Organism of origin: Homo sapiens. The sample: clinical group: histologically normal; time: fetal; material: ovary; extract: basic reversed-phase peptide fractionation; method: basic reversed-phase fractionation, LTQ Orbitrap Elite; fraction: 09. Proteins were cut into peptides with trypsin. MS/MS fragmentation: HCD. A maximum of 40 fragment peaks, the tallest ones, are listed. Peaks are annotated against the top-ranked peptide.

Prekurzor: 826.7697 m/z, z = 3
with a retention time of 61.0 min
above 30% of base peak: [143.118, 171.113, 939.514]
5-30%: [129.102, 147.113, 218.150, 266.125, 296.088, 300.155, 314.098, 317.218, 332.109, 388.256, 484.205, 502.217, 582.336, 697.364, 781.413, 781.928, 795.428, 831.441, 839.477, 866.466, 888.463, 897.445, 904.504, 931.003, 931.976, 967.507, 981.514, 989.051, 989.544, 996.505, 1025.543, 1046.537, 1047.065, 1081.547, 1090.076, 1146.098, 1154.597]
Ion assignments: 129.102 (y1-18) | 143.118 (a2) | 147.113 (y1) | 171.113 (b2) | 218.150 (y2) | 266.125 (int(GHA)) | 300.155 (b3) | 314.098 (int(ESD-18)) | 317.218 (y3) | 332.109 (int(ESD)) | 388.256 (y4) | 484.205 (b5-18) | 502.217 (b5) | 582.336 (y6) | 697.364 (y7) | 839.477 (y16^2+) | 897.445 (y9) | 931.003 (y18-17^2+) | 939.514 (y18^2+) | 989.051 (y19^2+) | 989.544 (y19^2+ 13C) | 1025.543 (y10) | 1081.547 (b21^2+) | 1090.076 (y21^2+) | 1154.597 (y22^2+)
Best candidate: GLESDVAELRAQLAKAEDGHAVAK
Match confidence: confident, 99%
Not ruled out: none close
Modifications: none | Chemical formula: C105H176N32O37 | Calculated mass: 2477.2874 Da | Error: -0.1 ppm | Cleavages seen: 13 of 23 | Protein match: Lamin-B2 (LMNB2, Q03252) | Organism: Homo sapiens | Measured neutral mass: 2477.287 Da